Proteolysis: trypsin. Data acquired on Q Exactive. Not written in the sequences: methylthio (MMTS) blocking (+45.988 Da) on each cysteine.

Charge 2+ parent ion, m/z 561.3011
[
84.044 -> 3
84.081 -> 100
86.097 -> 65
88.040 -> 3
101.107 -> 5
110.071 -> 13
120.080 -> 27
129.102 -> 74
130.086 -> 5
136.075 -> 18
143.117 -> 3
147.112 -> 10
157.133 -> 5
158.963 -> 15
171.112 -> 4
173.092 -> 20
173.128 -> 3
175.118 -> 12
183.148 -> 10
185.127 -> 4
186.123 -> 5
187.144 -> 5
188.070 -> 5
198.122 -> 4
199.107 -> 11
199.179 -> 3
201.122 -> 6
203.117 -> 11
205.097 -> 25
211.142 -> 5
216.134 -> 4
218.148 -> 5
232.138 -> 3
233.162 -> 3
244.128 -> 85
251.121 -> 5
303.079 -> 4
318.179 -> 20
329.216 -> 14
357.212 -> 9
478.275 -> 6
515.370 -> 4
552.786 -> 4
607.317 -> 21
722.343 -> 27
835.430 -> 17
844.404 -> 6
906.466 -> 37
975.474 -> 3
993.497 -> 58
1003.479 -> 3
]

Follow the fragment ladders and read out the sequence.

Since the precursor at m/z 561.3011 has charge 2+, its neutral mass is 1120.588 Da.

The y-ion series, read from the C-terminus, with a start of 19.018 (water plus a proton):
y1 175.118: +156.100 = R
y2 232.138: +57.020 = G
y4 478.275: +246.137 = a gap, perhaps F + V
y5 607.317: +129.042 = E
y6 722.343: +115.026 = D
y7 835.430: +113.087 = L/I
y8 906.466: +71.036 = A
y9 993.497: +87.031 = S
The last y ion falls 128.10 short of MH+, which corresponds to K

These steps get as far as KSALDE{246.137}GR, leaving the gaps open. I and L are not distinguished.

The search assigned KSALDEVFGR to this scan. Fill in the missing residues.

246.137 Da is VF, whose residues add up to 246.137.
The peptide's calculated mass is 1120.588 Da.

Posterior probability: 0.99
What each peak is:
m/z 84.044: Imm-E-H2O
m/z 84.081: Imm-K-NH3
m/z 86.097: Imm-L/I
m/z 88.040: Imm-D
m/z 101.107: a1
m/z 120.080: Imm-F
m/z 175.118: y1
m/z 198.122: b2-H2O
m/z 199.107: b2-NH3
m/z 216.134: b2
m/z 232.138: y2
m/z 478.275: y4
m/z 552.786: parent-NH3^2
m/z 607.317: y5
m/z 722.343: y6
m/z 835.430: y7
m/z 906.466: y8
m/z 975.474: y9-H2O
m/z 993.497: y9